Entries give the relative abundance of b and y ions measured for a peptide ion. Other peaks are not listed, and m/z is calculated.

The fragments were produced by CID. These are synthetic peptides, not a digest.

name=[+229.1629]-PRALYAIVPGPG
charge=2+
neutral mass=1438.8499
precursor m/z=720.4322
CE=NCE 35
#m/z, RelativeIntensity, annotation
1267.7725, 3, b10
1113.6982, 100, b8
1014.6298, 14, b7
901.5457, 4, b6
830.5086, 3, b5
682.9162, 2, b11^2
667.4453, 4, b4
634.3898, 11, b10^2
610.3559, 3, y7
605.8791, 26, b9^2
557.3244, 27, y11^2
539.3188, 1, y6
507.8185, 8, b7^2
451.2765, 2, b6^2
426.2347, 5, y5
327.2230, 34, b1
230.1135, 10, y3

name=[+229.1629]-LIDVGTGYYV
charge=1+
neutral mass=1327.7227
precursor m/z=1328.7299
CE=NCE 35
#m/z, RelativeIntensity, annotation
1211.6510, 100, b9
1048.5876, 95, b8
986.4829, 4, y9
885.5243, 30, b7
873.3989, 2, y8
828.5028, 21, b6
758.3719, 1, y7
727.4551, 21, b5
670.4337, 39, b4
571.3653, 80, b3
456.3383, 9, b2

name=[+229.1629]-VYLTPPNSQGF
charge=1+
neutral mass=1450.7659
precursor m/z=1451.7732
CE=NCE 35
#m/z, RelativeIntensity, annotation
1286.6942, 14, b10
1229.6727, 15, b9
1123.5419, 7, y10
1101.6141, 6, b8
1014.5822, 6, b7
960.4785, 1, y9
847.3945, 11, y8
746.3468, 100, y7
706.4337, 43, b4
649.2940, 4, y6
605.3860, 14, b3
492.3019, 7, b2

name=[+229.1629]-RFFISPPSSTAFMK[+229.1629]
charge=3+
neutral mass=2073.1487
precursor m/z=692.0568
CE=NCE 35
#m/z, RelativeIntensity, annotation
1420.7786, 2, b11
1281.6710, 2, y10
1248.6938, 2, b9
1194.6390, 5, y9
1161.6617, 5, b8
1097.5863, 14, y8
1000.5335, 11, y7
977.5770, 2, b6
913.5015, 11, y6
880.5242, 28, b5
849.9474, 14, b13^2
844.9496, 7, y13^2
826.4694, 18, y5
793.4922, 16, b4
784.4271, 65, b12^2
771.4154, 6, y12^2
725.4218, 43, y4
710.8929, 76, b11^2
697.8812, 5, y11^2
680.4081, 44, b3
675.3744, 72, b10^2
654.3846, 100, y3
641.3392, 8, y10^2
624.8505, 33, b9^2
597.8231, 90, y9^2
581.3345, 20, b8^2
549.2968, 5, y8^2
537.8185, 17, b7^2
533.3397, 2, b2
507.3162, 57, y2
500.7704, 6, y7^2
489.2921, 27, b6^2
440.7657, 11, b5^2
397.2498, 5, b4^2
386.2713, 3, b1
376.2757, 41, y1
340.7077, 3, b3^2
327.6960, 1, y3^2

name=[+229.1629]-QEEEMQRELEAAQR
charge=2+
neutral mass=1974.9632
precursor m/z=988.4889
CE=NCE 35
#m/z, RelativeIntensity, annotation
1801.8588, 37, b13
1673.8002, 11, b12
1602.7631, 11, b11
1531.7260, 78, b10
1489.7064, 19, y12
1402.6833, 7, b9
1360.6638, 15, y11
1289.5994, 22, b8
1231.6212, 26, y10
1160.5568, 19, b7
1100.5807, 7, y9
1004.4556, 19, b6
972.5221, 11, y8
901.4330, 100, b13^2
876.3970, 22, b5
837.4037, 30, b12^2
816.4210, 33, y7
809.8781, 15, y13^2
801.8852, 30, b11^2
766.3666, 33, b10^2
745.3566, 100, b4
701.8453, 11, b9^2
687.3784, 44, y6
680.8355, 19, y11^2
645.3033, 7, b8^2
616.3140, 52, b3
580.7820, 4, b7^2
574.2944, 7, y5
487.2714, 33, b2
445.2518, 67, y4
374.2146, 4, y3
358.2288, 15, b1

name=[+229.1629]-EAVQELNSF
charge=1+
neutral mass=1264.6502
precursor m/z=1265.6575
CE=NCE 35
#m/z, RelativeIntensity, annotation
1100.5785, 58, b8
1013.5465, 86, b7
899.5035, 83, b6
786.4195, 100, b5
737.3464, 1, y6
657.3769, 41, b4
529.3184, 32, b3
430.2499, 19, b2
359.2128, 4, b1

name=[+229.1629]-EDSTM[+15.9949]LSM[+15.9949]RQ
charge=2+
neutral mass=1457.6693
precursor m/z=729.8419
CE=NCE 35
#m/z, RelativeIntensity, annotation
1156.5063, 3, b8
1100.4711, 5, y9
1009.4709, 5, b7
985.4442, 55, y8
922.4389, 33, b6
898.4121, 3, y7
809.3549, 8, b5
797.3644, 3, y6
662.3195, 12, b4
656.8074, 38, b9^2
650.3290, 5, y5
561.2718, 4, b3
537.2449, 5, y4
474.2397, 100, b2
359.2128, 8, b1

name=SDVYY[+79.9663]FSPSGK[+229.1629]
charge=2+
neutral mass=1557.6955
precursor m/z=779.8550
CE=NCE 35
#m/z, RelativeIntensity, annotation
1257.5754, 3, y8
1183.4343, 4, b10
1126.4128, 2, b9
1094.5121, 19, y7
1039.3809, 2, b8
942.3281, 44, b7
855.2961, 23, b6
851.4824, 54, y6
736.3391, 2, y10^2
708.2277, 37, b5
704.4140, 47, y5
678.8256, 14, y9^2
629.2913, 22, y8^2
617.3820, 100, y4
520.3292, 4, y3
465.1980, 3, b4
433.2972, 6, y2
376.2757, 8, y1
302.1347, 3, b3